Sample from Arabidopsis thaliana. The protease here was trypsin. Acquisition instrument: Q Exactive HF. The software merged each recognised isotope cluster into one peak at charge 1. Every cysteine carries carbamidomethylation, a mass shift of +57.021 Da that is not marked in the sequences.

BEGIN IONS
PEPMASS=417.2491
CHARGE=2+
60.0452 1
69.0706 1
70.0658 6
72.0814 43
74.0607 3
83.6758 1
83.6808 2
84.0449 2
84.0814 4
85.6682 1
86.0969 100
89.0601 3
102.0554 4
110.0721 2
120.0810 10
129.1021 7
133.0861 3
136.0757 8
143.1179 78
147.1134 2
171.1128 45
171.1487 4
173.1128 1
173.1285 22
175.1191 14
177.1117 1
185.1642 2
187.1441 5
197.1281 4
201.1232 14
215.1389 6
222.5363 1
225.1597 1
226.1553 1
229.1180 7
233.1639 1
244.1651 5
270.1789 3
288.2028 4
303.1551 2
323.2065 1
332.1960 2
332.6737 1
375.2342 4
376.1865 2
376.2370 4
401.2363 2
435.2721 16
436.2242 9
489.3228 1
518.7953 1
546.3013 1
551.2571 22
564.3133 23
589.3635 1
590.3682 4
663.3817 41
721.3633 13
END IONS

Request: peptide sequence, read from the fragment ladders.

With a charge of 2+, the precursor at m/z 417.2491 amounts to 832.484 Da as a neutral molecule.

Stepping through the y ions from the C-terminus, beginning from water plus a proton (19.018):
y1 175.1191: +156.1013 = R
y2 288.2028: +113.0837 = L/I
y3 435.2721: +147.0693 = F
y4 564.3133: +129.0412 = E
y5 663.3817: +99.0684 = V
From the final y ion to the full peptide (MH+): 170.11 = possibly A + V, or G + L/I

b ladder, starting at 1.007 for a proton, read from the N-terminus:
b2 171.1128: +170.1055 = possibly A + V, or G + L/I
b3 270.1789: +99.0661 = V

Together the steps give <170.1055>VEFLR, with each open stretch written as its mass. Read L as L or I.

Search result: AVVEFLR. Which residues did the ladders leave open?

AV weighs 170.106, for the gap of 170.1055.
Peptide mass: 832.481 Da (calculated).

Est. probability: 0.98
Peak annotations: 72.0814 -> imm(V), 84.0449 -> imm(E-H2O), 86.0969 -> imm(L/I), 102.0554 -> imm(E), 120.0810 -> imm(F), 143.1179 -> a2, 171.1128 -> b2, 175.1191 -> y1, 201.1232 -> int. VE-CO, 229.1180 -> int. VE, 270.1789 -> b3, 288.2028 -> y2, 332.1960 -> y5++, 376.1865 -> int. VEF, 435.2721 -> y3, 546.3013 -> y4-H2O, 564.3133 -> y4, 663.3817 -> y5